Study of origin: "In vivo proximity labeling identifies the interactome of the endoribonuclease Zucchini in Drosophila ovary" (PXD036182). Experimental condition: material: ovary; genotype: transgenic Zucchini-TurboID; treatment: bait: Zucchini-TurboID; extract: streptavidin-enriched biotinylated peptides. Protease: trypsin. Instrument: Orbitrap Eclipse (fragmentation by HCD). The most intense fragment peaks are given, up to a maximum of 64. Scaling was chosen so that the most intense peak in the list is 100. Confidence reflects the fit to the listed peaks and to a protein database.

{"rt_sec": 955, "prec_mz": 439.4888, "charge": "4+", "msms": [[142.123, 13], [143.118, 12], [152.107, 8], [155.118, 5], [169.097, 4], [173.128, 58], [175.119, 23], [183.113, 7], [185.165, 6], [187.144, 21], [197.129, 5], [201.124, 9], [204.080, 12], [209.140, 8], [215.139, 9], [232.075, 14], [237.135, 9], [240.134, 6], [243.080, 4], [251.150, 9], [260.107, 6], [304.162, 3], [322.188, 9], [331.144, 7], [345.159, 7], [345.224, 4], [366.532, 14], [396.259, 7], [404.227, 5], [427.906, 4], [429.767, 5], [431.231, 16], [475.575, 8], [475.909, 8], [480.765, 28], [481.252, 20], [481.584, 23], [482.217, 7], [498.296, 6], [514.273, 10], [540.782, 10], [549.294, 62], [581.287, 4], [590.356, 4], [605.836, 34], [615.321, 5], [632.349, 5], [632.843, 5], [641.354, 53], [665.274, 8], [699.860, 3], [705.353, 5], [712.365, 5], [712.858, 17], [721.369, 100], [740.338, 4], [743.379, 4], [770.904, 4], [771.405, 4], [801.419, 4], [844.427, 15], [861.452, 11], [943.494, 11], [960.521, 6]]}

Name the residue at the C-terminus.
The residue is arginine (R).

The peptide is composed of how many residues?
Its length is 15 residues.

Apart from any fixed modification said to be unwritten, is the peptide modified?
Yes. To be listed: carbamidomethylation on C4.

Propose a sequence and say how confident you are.
LTVC[Carbamidomethyl]ALHVTQTARER (near certain, 99%)

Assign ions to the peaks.
721.369 (y12(2+)); 549.294 (y9(2+)); 173.128 (internal TV-CO); 641.354 (y11(2+)); 605.836 (y10(2+)); 480.765 (y8(2+)); 175.119 (y1); 481.584 (y12(3+) M+1); 187.144 (a2); 481.252 (y12(3+)); 712.858 (y12-NH3(2+)); 431.231 (y7(2+)); 844.427 (y7-NH3); 366.532 (y9(3+)); 232.075 (internal C[Carbamidomethyl]A); 204.080 (internal C[Carbamidomethyl]A-CO); 861.452 (y7); 943.494 (y8-NH3); 540.782 (y9-NH3(2+)); 514.273 (y13(3+)); 201.124 (internal TV); 215.139 (b2); 237.135 (internal HV); 251.150 (internal LH); 322.188 (internal ALH); 209.140 (internal HV-CO); 183.113 (internal TV-H2O); 331.144 (internal VC[Carbamidomethyl]A); 482.217 (internal C[Carbamidomethyl]ALH); 345.159 (internal C[Carbamidomethyl]AL); 260.107 (internal VC[Carbamidomethyl]); 960.521 (y8); 712.365 (y12-H2O(2+)); 632.843 (y11-NH3(2+)); 615.321 (y5-NH3); 632.349 (y5); 197.129 (b2-H2O); 404.227 (y10(3+)); 743.379 (y6-NH3); 427.906 (y11(3+)); 771.405 (y13(2+) M+1); 770.904 (y13(2+)); 304.162 (y2)

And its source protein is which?
Large ribosomal subunit protein eL18 (RpL18, Q9VS34), residues 98 to 112.

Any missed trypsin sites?
1: after R13.

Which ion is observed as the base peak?
The signal at m/z 721.369 corresponds to y12(2+), namely the last 12 residues (CALHVTQTARER), charge 2+.

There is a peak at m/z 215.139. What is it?
The m/z 215.139 peak is b2, meaning the first 2 residues (LT), charge 1+.